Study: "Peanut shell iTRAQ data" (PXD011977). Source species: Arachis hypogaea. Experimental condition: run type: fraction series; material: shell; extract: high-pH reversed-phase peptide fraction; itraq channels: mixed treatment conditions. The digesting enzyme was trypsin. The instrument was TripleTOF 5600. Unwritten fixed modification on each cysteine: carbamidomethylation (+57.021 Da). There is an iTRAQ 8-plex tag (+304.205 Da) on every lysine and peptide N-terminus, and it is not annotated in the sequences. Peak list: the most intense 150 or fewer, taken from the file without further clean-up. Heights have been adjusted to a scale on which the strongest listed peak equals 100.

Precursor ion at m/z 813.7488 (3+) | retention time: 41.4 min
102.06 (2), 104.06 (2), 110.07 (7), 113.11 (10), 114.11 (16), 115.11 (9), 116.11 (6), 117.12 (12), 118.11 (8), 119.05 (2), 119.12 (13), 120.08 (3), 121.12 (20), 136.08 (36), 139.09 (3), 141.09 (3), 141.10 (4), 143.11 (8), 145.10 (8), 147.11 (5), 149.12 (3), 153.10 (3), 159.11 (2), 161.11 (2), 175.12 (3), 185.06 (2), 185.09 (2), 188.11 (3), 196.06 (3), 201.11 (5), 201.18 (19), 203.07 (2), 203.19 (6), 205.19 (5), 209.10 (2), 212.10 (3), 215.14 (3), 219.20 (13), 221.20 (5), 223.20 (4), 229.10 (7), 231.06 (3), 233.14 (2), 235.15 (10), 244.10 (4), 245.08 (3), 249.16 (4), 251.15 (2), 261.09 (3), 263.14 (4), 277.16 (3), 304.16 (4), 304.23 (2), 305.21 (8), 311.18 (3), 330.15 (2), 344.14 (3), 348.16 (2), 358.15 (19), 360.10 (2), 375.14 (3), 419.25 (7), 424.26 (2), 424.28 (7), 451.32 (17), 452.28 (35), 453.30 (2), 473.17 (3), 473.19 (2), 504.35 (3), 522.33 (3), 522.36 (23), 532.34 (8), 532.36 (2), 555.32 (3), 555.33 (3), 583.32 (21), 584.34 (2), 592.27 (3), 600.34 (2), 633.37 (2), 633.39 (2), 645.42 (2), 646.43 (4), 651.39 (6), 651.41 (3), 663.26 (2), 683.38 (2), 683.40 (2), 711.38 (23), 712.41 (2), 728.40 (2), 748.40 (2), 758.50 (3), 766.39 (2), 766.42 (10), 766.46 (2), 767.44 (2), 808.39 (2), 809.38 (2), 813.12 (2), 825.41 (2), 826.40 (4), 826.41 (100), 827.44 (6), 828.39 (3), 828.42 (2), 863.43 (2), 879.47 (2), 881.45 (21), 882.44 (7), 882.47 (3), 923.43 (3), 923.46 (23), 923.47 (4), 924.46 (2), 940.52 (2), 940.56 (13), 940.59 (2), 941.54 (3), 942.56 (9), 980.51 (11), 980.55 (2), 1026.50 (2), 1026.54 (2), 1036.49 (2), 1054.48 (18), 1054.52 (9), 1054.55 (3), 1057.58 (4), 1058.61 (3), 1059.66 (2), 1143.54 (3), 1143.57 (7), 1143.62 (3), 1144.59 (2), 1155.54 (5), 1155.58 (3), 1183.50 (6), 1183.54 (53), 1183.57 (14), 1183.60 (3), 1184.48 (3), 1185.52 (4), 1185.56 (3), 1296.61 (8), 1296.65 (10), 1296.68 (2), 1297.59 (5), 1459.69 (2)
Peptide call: FMQDPMEIYVDDEAK (prob. 99%)
Precursor mass error: +11.7 ppm; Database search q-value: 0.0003; Stretches of unproven order: none
Fragment matches:
826.41  b4
1183.54  b7
136.08  imm Y
452.28  b1
923.46  b5
711.38  b3
522.36  y2
583.32  b2
881.45  y5
358.15  int PME
1054.48  b6
451.32  y1
114.11  reporter ion
119.12  reporter ion
117.12  reporter ion
980.51  y6
766.42  y4
235.15  int YV-CO
113.11  reporter ion
115.11  reporter ion
1296.61  b8
118.11  reporter ion
305.21  tag ion
229.10  int PM
424.28  a1
1143.57  y7
116.11  reporter ion
651.39  y3
201.11  int PM-CO
263.14  int YV
473.17  int DPME
277.16  int IY
261.09  int ME
504.35  y2-H2O
555.33  a2
245.08  int DE
231.06  int DD
633.39  y3-H2O
1026.50  a6
360.10  int DDE
863.43  y5-H2O
748.40  y4-H2O
683.38  a3
1459.69  b9
809.38  b4-NH3
1036.49  b6-H2O
808.39  b4-H2O
924.46  b5+i
203.07  int DD-CO